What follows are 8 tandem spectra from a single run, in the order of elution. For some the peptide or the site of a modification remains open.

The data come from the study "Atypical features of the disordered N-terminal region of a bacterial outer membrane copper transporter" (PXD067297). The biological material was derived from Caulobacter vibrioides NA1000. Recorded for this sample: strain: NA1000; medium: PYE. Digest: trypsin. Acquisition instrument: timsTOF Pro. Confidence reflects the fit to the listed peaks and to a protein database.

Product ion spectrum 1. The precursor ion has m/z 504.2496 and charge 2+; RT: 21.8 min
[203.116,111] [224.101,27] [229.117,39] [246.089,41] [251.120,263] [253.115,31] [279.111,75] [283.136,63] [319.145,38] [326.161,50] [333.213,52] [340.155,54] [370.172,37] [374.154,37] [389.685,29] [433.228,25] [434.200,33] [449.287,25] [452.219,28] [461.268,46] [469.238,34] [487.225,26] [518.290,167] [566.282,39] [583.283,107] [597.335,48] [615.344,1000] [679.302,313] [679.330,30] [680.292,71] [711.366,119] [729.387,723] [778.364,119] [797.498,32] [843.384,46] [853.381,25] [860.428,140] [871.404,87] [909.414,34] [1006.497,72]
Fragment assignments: 246.089 = internal MN | 251.120 = a2 | 333.213 = y3 | 370.172 = internal PGQS | 461.268 = y4 | 469.238 = internal PGQSV | 518.290 = y5 | 597.335 = y6-H2O | 615.344 = y6 | 729.387 = y7 | 843.384 = b8-H2O | 860.428 = y8
Interpretation: FMNPGQSVK [confident]
Modified residues: none; Termini: one end was not made by the enzyme

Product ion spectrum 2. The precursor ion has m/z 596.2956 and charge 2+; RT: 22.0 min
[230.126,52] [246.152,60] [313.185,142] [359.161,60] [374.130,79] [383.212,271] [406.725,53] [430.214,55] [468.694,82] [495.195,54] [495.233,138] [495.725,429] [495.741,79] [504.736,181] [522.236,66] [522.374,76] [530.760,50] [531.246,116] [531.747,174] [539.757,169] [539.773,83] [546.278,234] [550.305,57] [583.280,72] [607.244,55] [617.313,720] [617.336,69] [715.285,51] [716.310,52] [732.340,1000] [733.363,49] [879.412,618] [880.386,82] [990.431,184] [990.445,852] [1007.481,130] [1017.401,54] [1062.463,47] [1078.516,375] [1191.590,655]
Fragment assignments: 246.152 = y2 | 313.185 = b3 | 383.212 = y3 | 495.233 = y8-H2O++ | 495.725 = y8-NH3++ | 530.760 = y9-H2O++ | 531.246 = y9-NH3++ | 539.757 = y9++ | 546.278 = y4 | 617.313 = y5 | 732.340 = y6 | 879.412 = y7 | 990.445 = y8-NH3 | 1007.481 = y8 | 1078.516 = y9 | 1191.590 = precursor
Interpretation: IAQFDAYHAR [confident]
Modified residues: none; Termini: one end was not made by the enzyme

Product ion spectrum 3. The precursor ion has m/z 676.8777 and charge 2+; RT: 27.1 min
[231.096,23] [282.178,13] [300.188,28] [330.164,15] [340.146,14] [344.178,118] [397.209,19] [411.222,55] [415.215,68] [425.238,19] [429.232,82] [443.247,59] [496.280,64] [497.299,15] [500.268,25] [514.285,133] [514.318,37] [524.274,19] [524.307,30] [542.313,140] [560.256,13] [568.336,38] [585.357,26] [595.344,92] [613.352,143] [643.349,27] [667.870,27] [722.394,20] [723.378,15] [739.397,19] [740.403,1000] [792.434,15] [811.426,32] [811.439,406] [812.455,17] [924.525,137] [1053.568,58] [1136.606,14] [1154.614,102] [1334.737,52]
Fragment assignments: 231.096 = internal TQ(+0.98) | 282.178 = b3-H2O | 300.188 = b3 | 330.164 = internal VTQ(+0.98) | 344.178 = internal TQ(+0.98)L | 411.222 = b4-H2O | 415.215 = internal TQ(+0.98)LA | 429.232 = b4 | 443.247 = internal VTQ(+0.98)L | 514.318 = a5 | 524.307 = b5-H2O | 542.313 = b5 | 585.357 = a6 | 595.344 = b6-H2O | 613.352 = b6 | 643.349 = y6 | 667.870 = precursor-H2O++ | 722.394 = y7-H2O | 723.378 = y7-NH3 | 740.403 = y7 | 811.439 = y8 | 924.525 = y9 | 1053.568 = y10 | 1136.606 = y11-H2O | 1154.614 = y11
Interpretation: VVTQ(+0.98)LAPTPVGNR [confident]
Modified residues: deamidation on Q4

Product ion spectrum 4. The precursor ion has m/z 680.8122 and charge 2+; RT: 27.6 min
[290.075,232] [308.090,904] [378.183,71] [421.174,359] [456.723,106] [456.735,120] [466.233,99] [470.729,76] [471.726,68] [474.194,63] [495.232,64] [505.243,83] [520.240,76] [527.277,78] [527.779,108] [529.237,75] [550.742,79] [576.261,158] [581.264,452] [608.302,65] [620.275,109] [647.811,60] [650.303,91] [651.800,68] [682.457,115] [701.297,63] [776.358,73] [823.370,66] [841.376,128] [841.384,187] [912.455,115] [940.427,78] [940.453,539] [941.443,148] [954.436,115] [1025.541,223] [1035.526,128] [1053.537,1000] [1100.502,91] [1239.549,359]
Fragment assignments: 308.090 = y2 | 421.174 = y3 | 470.729 = b9++ | 520.240 = y4 | 527.277 = b10++ | 581.264 = b6 | 823.370 = b8-H2O | 841.384 = b8 | 912.455 = a9 | 940.453 = b9 | 1025.541 = a10 | 1035.526 = b10-H2O | 1053.537 = b10
Interpretation: IGADHSPYVIC(+57.02)E [leaning]

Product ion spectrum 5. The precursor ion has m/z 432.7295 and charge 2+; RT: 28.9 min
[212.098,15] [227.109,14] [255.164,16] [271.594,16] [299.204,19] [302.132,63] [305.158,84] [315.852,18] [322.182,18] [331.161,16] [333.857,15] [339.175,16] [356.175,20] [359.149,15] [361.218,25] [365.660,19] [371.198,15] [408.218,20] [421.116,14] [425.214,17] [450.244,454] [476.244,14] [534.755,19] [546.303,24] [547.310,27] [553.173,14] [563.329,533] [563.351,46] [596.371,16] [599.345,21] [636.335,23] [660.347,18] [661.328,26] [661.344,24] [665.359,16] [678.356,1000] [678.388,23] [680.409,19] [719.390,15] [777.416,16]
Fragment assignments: 302.132 = b3 | 305.158 = y2-NH3 | 322.182 = y2 | 331.161 = y6-NH3++ | 450.244 = y4 | 546.303 = y5-NH3 | 563.329 = y5 | 660.347 = y6-H2O | 661.328 = y6-NH3 | 678.356 = y6 | 777.416 = y7
Interpretation: SVDIGAFR [confident]
Modified residues: none; Termini: one end was not made by the enzyme

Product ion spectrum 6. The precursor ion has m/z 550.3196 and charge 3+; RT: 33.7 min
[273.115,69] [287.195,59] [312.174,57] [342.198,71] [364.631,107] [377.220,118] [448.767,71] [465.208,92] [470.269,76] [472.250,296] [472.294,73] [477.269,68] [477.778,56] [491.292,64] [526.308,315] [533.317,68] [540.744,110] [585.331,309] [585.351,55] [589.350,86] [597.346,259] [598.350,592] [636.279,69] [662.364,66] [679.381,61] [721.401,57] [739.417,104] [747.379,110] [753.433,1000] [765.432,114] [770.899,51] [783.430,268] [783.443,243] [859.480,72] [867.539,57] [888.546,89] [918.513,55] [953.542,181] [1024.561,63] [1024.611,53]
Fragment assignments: 312.174 = y2 | 377.220 = y7++ | 448.767 = b8++ | 472.250 = b4 | 477.269 = b9++ | 526.308 = y4 | 585.331 = b5 | 589.350 = y11++ | 597.346 = y5 | 679.381 = y6-NH3 | 753.433 = y7 | 765.432 = b7-H2O | 783.430 = b7 | 953.542 = b9
Interpretation: TRVDLPTIGVATIHR [confident]
Modified residues: none; Termini: one end was not made by the enzyme

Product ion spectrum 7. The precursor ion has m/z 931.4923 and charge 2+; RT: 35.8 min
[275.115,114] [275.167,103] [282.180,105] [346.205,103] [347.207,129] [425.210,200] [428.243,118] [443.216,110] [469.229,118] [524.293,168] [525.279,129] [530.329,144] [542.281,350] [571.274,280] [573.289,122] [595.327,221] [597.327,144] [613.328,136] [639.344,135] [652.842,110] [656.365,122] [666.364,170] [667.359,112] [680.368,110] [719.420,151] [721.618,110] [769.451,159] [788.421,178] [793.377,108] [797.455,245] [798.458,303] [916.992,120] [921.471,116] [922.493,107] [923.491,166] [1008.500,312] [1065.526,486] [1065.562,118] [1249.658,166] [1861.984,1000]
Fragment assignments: 275.167 = y3 | 346.205 = y4 | 425.210 = b6-H2O | 443.216 = b6 | 524.293 = b7-H2O | 530.329 = y6 | 542.281 = b7 | 595.327 = b8-H2O | 613.328 = b8 | 666.364 = b9-H2O | 769.451 = a10 | 797.455 = b10 | 921.471 = y10 | 922.493 = precursor-H2O++ | 923.491 = b12-H2O | 1008.500 = y11 | 1065.526 = y12 | 1249.658 = y14
Interpretation: SLGGGAVAAIGSGGNYALAAGK [fairly confident]
Modified residues: none; Termini: one end was not made by the enzyme

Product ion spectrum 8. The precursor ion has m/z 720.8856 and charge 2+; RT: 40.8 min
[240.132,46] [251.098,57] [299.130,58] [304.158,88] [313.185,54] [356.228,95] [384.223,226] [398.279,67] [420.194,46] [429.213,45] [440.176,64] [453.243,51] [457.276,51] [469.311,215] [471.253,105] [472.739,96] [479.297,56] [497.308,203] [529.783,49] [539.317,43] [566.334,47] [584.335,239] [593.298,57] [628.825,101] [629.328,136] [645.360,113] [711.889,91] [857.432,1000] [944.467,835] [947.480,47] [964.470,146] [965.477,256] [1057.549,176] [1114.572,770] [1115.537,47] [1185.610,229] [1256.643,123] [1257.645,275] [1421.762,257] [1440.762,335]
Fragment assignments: 304.158 = y2 | 313.185 = internal IAAG | 356.228 = a5 | 384.223 = b5 | 429.213 = y7++ | 469.311 = a6 | 472.739 = y8++ | 479.297 = b6-H2O | 497.308 = b6 | 566.334 = b7-H2O | 584.335 = b7 | 593.298 = y11++ | 628.825 = y12++ | 629.328 = y12++ isotope | 645.360 = y5 | 711.889 = precursor-H2O++ | 857.432 = y7 | 944.467 = y8 | 1057.549 = y9 | 1114.572 = y10 | 1185.610 = y11 | 1256.643 = y12 | 1440.762 = precursor
Interpretation: AIAAGLSPDLLDRE [confident]
Modified residues: none; Termini: one end was not made by the enzyme